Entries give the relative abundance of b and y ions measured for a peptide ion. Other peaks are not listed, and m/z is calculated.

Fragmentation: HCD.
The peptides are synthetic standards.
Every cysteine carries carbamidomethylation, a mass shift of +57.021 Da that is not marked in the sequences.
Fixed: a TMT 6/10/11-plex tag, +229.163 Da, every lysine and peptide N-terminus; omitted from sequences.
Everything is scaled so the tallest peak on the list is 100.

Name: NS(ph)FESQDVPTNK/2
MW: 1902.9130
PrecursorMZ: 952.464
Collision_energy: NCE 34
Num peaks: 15
344.213 24 b1
376.276 27 y1
490.319 12 y2
511.211 3 b2
591.366 6 y3
688.419 100 y4
787.323 6 b4
787.488 34 y5
902.514 9 y6
1030.573 3 y7
1117.440 7 b7
1216.508 4 b8
1246.648 4 y9
1393.716 4 y10
1560.714 2 y11

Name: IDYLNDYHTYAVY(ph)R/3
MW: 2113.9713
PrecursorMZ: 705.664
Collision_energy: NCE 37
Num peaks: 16
175.119 29 y1
343.254 25 b1
418.149 9 y2
458.281 51 b2
495.216 14 y7^2
517.217 10 y3
588.254 34 y4
621.345 49 b3
682.838 8 b9^2
734.429 25 b4
751.317 67 y5
848.472 11 b5
852.365 74 y6
963.498 100 b6
989.424 13 y7
1126.562 21 b7

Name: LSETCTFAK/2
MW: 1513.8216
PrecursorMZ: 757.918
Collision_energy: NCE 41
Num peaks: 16
343.254 93 b1
376.276 100 y1
430.286 52 b2
447.313 75 y2
559.329 86 b3
594.381 42 y3
660.377 42 b4
695.429 33 y4
820.407 42 b5
855.460 21 y5
921.455 40 b6
956.507 19 y6
1068.523 20 b7
1085.550 6 y7
1139.560 13 b8
1172.582 19 y8

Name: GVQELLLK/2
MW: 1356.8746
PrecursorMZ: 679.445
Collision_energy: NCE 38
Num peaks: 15
287.192 46 b1
358.268 48 y4^2
376.276 100 y1
386.260 57 b2
489.360 71 y2
514.319 42 b3
602.444 50 y3
643.361 95 b4
715.528 39 y4
756.445 88 b5
844.570 25 y5
869.529 77 b6
972.629 24 y6
982.613 38 b7
1071.698 9 y7

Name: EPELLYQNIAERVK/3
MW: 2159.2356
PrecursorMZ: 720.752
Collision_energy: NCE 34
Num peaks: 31
316.226 21 y3^2
359.213 90 b1
376.276 23 y1
380.748 1 y4^2
416.266 2 y5^2
456.266 1 b2
472.808 3 y6^2
475.344 12 y2
529.830 3 y7^2
585.308 14 b3
593.859 5 y8^2
631.445 4 y3
675.391 14 y9^2
698.392 21 b4
731.933 12 y10^2
760.488 3 y4
788.475 17 y11^2
811.476 28 b5
831.525 8 y5
843.457 9 b12^2
852.996 6 y12^2
892.991 9 b13^2
901.522 100 y13^2
944.609 3 y6
974.540 9 b6
1058.652 4 y7
1102.598 3 b7
1186.711 4 y8
1216.641 3 b8
1349.774 3 y9
1462.858 2 y10

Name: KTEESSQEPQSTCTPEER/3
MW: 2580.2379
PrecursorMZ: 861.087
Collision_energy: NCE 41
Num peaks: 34
175.119 60 y1
265.632 1 y4^2
294.218 8 b1^2
304.162 65 y2
344.742 7 b2^2
409.263 39 b3^2
433.204 4 y3
473.784 57 b4^2
517.300 47 b5^2
530.257 69 y4
560.816 58 b6^2
587.428 26 b1
624.845 86 b7^2
631.305 22 y5
688.476 7 b2
689.367 72 b8^2
737.893 10 b9^2
791.335 26 y6
801.922 7 b10^2
817.518 16 b3
845.438 2 b11^2
892.383 32 y7
946.561 22 b4
979.415 75 y8
1033.593 15 b5
1107.474 23 y9
1120.625 20 b6
1204.526 100 y10
1248.684 18 b7
1333.569 8 y11
1377.726 16 b8
1461.627 2 y12
1548.659 2 y13
1635.692 3 y14